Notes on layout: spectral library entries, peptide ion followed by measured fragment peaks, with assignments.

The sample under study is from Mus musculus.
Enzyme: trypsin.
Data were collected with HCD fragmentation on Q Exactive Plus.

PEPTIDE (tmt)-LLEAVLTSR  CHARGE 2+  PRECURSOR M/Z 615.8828
[110.071,25]
[112.087,7] [immonium R-17]
[116.071,5]
[120.081,25]
[136.075,7]
[158.092,18] [y1-17]
[159.091,12]
[175.118,50] [y1]
[176.159,7]
[188.159,10]
[189.087,6] [int TS]
[215.139,5] [int LT]
[230.169,100] [tag ion]
[237.148,7]
[245.124,15] [y2-17]
[248.180,27]
[262.150,8] [y2]
[314.170,7] [int LEA]
[315.258,27] [a1]
[343.253,43] [b1]
[346.171,10] [y3-17]
[363.197,6] [y3]
[376.275,15]
[413.238,5] [int LEAV]
[456.337,14] [b2]
[517.316,6]
[585.379,30] [b3]
[593.868,7]
[606.877,12] [parent-18(2+)]
[646.386,23] [y6]
[656.416,44] [b4]
[755.483,41] [b5]
[775.428,11] [y7]
[868.566,13] [b6]
[888.510,24] [y8]
[1001.595,9]
[1055.616,5]
[1056.612,7]
[1072.632,18]
[1073.632,36]
Estimated confidence: 99%

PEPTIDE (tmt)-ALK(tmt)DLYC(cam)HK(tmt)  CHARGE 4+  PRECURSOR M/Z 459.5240
[110.071,51] [immonium H]
[120.042,6]
[120.081,16]
[133.043,14] [immonium C(cam)]
[136.075,38] [immonium Y]
[156.076,4]
[175.118,4]
[199.180,4]
[230.169,61] [tag ion]
[248.180,22]
[257.170,16] [y2(2+)]
[301.206,5] [b1]
[337.185,5] [y3(2+)]
[373.224,4]
[373.726,4]
[376.274,56] [y1]
[386.278,7] [b3(2+)]
[407.798,3]
[418.248,6]
[430.253,3]
[438.262,6]
[443.289,9]
[443.790,100] [b4(2+)]
[463.305,8]
[477.323,4]
[489.358,6]
[500.332,38] [b5(2+)]
[513.333,24] [y2]
[531.330,3]
[560.322,3]
[567.865,10]
[581.863,16] [b6(2+)]
[600.352,4]
[610.374,3]
[611.376,4]
[616.373,4]
[637.349,3]
[647.881,9]
[661.878,5] [b7(2+)]
[673.362,7] [y3]
Estimated confidence: 99%

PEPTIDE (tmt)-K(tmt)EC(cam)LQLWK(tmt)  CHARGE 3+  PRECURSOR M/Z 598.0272
[110.071,23]
[115.086,18]
[120.081,30]
[136.075,16]
[145.049,18]
[159.091,12] [immonium W]
[175.118,15]
[188.159,10]
[230.169,100] [tag ion]
[248.180,24]
[263.686,9]
[299.678,69]
[315.258,10]
[343.253,15]
[344.740,11]
[358.737,13] [b2(2+)]
[376.274,46] [y1]
[407.722,26]
[424.755,19]
[438.753,27] [b3(2+)]
[464.263,10]
[481.297,31]
[495.295,17] [b4(2+)]
[503.809,9]
[528.786,23]
[545.326,23] [y2-17]
[559.323,50] [b5(2+)]
[562.353,37] [y2]
[577.312,18]
[592.354,10] [parent-17(3+)]
[593.819,12]
[594.068,13]
[610.323,9]
[615.865,17] [b6(2+)]
[658.850,17]
[675.436,20] [y3]
[724.944,8]
[725.442,10]
[817.472,12]
[817.973,27]
Estimated confidence: 99%

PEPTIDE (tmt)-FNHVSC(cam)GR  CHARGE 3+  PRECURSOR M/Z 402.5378
[105.066,7]
[110.071,100] [immonium H]
[112.087,4] [immonium R-17]
[116.071,4]
[158.092,8] [y1-17]
[175.118,22] [y1]
[209.102,4]
[215.113,5] [y2-17]
[220.644,17]
[230.169,28] [tag ion]
[232.139,4] [y2]
[234.641,5]
[248.069,8] [int SC(cam)]
[248.180,38]
[262.162,4]
[285.180,6]
[292.161,12]
[300.675,15]
[303.222,10]
[306.158,8] [b3-17(2+)]
[314.672,8] [b3(2+)]
[317.678,4]
[318.203,4]
[331.217,6]
[349.243,5] [a1]
[350.029,6]
[375.143,5] [y3-17]
[377.237,16] [b1]
[381.252,11]
[383.213,5]
[392.170,7] [y3]
[392.746,4]
[463.285,13] [a2]
[479.201,48] [y4]
[491.280,56] [b2]
[578.269,15] [y5]
[600.343,11] [a3]
[608.324,8]
[611.311,7] [b3-17]
[628.337,12] [b3]
Estimated confidence: 99%